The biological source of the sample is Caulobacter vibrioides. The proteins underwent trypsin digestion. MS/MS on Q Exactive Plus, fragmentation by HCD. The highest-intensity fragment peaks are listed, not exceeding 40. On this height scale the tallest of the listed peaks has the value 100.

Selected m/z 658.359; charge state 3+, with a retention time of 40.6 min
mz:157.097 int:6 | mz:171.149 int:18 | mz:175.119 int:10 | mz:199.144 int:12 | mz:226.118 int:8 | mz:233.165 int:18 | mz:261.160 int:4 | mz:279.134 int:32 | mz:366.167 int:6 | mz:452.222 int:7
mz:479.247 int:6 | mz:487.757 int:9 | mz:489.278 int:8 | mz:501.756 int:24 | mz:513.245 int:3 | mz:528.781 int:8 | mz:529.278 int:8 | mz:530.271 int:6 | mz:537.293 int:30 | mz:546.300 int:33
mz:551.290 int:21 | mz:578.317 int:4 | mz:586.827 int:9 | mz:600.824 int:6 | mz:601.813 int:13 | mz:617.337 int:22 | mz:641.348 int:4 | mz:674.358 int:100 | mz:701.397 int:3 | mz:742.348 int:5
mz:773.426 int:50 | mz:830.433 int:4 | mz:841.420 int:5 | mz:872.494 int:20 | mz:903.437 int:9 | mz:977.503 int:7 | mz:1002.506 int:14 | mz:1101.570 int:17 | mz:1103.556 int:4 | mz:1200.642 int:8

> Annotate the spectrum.
175.119: y1 +R, 489.278: y5, 546.300: y6 +G, 617.337: y7 +A, 674.358: y8 +G, 773.426: y9 +V, 872.494: y10 +V, 261.160: b2 +FI, 513.245: b4 +DH, 903.437: b7 +KFD, 452.222: b7^2, 1002.506: b8 +V, 501.756: b8^2, 1101.570: b9 +V, 551.290: b9^2, 1200.642: b10 +V, 600.824: b10^2, 529.278: y6-17, 233.165: a2, 157.097: internal VG, 171.149: internal VV-28, 199.144: internal VV

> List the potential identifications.
FIDHKFDVVVVGAGGSGLR
Certainty: near certain

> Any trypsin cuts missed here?
1 (after K5).

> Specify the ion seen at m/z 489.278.
m/z 489.278 = y5; the last 5 residues (GSGLR), charge 1+.

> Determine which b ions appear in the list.
b2, b4, b7, b8, b9 and b10.